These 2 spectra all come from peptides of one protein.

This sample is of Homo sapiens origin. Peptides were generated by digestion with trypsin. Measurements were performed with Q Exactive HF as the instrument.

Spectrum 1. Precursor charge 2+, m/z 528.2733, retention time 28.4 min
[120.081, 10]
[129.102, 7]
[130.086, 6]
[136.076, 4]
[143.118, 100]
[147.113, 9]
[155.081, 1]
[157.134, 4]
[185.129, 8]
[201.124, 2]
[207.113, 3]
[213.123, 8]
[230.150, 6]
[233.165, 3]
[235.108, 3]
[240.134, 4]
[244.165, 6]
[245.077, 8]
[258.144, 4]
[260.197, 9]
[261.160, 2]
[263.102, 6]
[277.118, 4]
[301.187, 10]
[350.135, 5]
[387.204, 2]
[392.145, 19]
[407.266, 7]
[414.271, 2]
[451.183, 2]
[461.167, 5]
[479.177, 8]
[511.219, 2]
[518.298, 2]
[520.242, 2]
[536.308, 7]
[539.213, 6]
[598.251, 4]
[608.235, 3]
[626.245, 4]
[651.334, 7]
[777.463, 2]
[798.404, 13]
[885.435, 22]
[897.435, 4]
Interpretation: (+57.02)-ISFDEFIK
Chance of being right: 0.90
Annotation: imm. F at 120.081; y1-H2O at 129.102; y1-NH3 at 130.086; a1 at 143.118; y1 at 147.113; SF-CO internal at 207.113; a2 at 230.150; FI-CO internal at 233.165; SF internal at 235.108; b2-H2O at 240.134; DE internal at 245.077; b2 at 258.144; y2 at 260.197; FI internal at 261.160; FD internal at 263.102; EF internal at 277.118; SFD internal at 350.135; b3-H2O at 387.204; FDE internal at 392.145; y3 at 407.266; SFDE internal at 479.177; y4-H2O at 518.298; b4 at 520.242; y4 at 536.308; FDEF internal at 539.213; y5 at 651.334; y6 at 798.404; y7 at 885.435

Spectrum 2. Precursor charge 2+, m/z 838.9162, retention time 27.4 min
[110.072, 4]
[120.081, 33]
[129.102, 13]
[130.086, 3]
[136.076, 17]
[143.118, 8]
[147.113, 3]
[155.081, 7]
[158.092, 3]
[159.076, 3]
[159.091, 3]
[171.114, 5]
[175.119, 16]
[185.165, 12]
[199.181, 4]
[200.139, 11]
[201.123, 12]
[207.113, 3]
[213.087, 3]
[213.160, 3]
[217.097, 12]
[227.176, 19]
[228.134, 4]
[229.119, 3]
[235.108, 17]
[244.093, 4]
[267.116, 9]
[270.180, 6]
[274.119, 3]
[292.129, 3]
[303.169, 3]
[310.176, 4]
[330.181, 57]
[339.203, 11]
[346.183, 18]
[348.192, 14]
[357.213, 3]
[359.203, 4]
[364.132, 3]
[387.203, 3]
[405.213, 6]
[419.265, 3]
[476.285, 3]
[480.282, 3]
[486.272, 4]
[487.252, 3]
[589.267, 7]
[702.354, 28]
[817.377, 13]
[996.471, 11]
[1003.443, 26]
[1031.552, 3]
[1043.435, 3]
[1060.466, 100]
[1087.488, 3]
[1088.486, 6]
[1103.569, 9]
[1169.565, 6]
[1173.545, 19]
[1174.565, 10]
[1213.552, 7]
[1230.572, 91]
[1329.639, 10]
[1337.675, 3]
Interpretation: FSLVGIGGQ(+0.98)DLNEGNR
Chance of being right: 0.98
Annotation: imm. F at 120.081; GI-CO internal at 143.118; y1-NH3 at 158.092; GI internal at 171.114; y1 at 175.119; LV-CO internal at 185.165; LN-CO internal at 200.139; SL internal at 201.123; a2 at 207.113; LV internal at 213.160; b2-H2O at 217.097; LN internal at 228.134; DL internal at 229.119; b2 at 235.108; NE internal at 244.093; LVG internal at 270.180; b3-H2O at 330.181; y3 at 346.183; b3 at 348.192; SLVG internal at 357.213; b5-H2O at 486.272; y5 at 589.267; y6 at 702.354; y7 at 817.377; y9 at 1003.443; y10-NH3 at 1043.435; y10 at 1060.466; y11 at 1173.545; y12-NH3 at 1213.552; y12 at 1230.572; y13 at 1329.639

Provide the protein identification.
Plastin-2 (LCP1, P13796).

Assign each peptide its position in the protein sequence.
ISFDEFIK (69-76), FSLVGIGGQDLNEGNR (473-488).

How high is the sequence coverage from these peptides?
4% of the sequence (24 out of 627 residues).